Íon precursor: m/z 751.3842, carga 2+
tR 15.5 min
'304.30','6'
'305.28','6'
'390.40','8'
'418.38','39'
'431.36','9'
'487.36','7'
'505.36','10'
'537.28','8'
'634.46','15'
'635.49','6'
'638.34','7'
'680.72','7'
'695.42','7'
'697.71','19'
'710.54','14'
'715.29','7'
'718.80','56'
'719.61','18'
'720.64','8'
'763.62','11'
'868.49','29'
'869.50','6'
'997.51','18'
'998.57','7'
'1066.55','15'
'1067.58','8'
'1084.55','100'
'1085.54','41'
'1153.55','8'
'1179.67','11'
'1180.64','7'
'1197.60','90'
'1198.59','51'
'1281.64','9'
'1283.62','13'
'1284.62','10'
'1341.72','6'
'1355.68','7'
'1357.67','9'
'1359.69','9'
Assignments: 1084.55 y10; 1085.54 y10 iso1; 418.38 b1; 868.49 y8; 997.51 y9; 634.46 b3; 1066.55 b7 or y10-H2O; 763.62 b4; 505.36 b2; 537.28 y5; 390.40 a1; 1153.55 b8; 998.57 y9 iso1; 487.36 b2-H2O; 638.34 y6; 869.50 y8 iso1; 635.49 b3 iso1
Peptide matches:
1. [iTRAQ8plex]-LSEETTTSSSR 0.99
PTMs: an iTRAQ 8-plex tag on the N-terminus
Elemental formula: C53[13C]7H104N17[15N]O26
Monoisotopic mass: 1500.7574 Da
Precursor mass error: -2.4 ppm
Share of listed intensity explained: 47%
Backbone bonds with an ion: 7 of 10
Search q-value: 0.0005
Precursor neutral mass: 1500.754 Da
Stretches of unproven order: T7-S8, S9-R11

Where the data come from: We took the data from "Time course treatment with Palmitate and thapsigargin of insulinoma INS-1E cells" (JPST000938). Sample from Rattus rattus. Sample details: material: INS-1E insulinoma cells; strain: INS-1E. Digestion was done with trypsin. Fragment spectra were generated by CID and measured on LTQ Orbitrap Velos. Fragment m/z values are accurate only to about 0.5.